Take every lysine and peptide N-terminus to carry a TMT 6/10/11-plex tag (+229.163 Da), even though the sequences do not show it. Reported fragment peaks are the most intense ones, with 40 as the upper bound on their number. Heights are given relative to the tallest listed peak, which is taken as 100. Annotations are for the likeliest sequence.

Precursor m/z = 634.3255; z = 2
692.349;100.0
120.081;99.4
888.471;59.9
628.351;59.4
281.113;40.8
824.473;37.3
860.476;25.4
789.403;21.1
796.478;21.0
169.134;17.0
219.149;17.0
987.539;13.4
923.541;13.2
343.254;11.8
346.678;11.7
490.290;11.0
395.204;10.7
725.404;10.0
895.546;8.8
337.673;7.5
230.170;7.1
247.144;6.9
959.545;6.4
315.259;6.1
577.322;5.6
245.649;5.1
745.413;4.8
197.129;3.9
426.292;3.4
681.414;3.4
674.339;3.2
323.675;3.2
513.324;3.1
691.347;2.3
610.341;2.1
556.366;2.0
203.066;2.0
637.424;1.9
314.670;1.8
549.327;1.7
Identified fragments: 281.113 -> y2, 343.254 -> b1, 490.290 -> b2, 577.322 -> b3, 692.349 -> b4, 789.403 -> b5, 888.471 -> b6, 987.539 -> b7, 426.292 -> b2-CH4SO, 513.324 -> b3-CH4SO, 628.351 -> b4-CH4SO, 674.339 -> b4-H2O, 725.404 -> b5-CH4SO, 824.473 -> b6-CH4SO, 923.541 -> b7-CH4SO, 315.259 -> a1, 549.327 -> a3, 860.476 -> a6, 959.545 -> a7, 169.134 -> int(PV-CO), 197.129 -> int(PV), 203.066 -> int(SD), 219.149 -> int(VF-CO), 247.144 -> int(VF), 120.081 -> imm(F), 230.170 -> cleaved tag
Call: LM[+15.9949]SDPVVFD (99%)
Mods: oxidation on M2; Molecular formula: C54[13C]4H91N10[15N]O18S; Calculated monoisotopic mass: 1266.6369 Da; Observed mass: 1266.636 Da

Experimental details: Organism(s): Drosophila melanogaster. Recorded for this sample: run type: fraction series; strain: w1118; material: thorax (skeletal muscle), male; mixed conditions: age 1 week and 8 weeks; fraction: 11. Proteins were digested with trypsin. For these measurements the instrument was Orbitrap Fusion and fragmentation was done by HCD.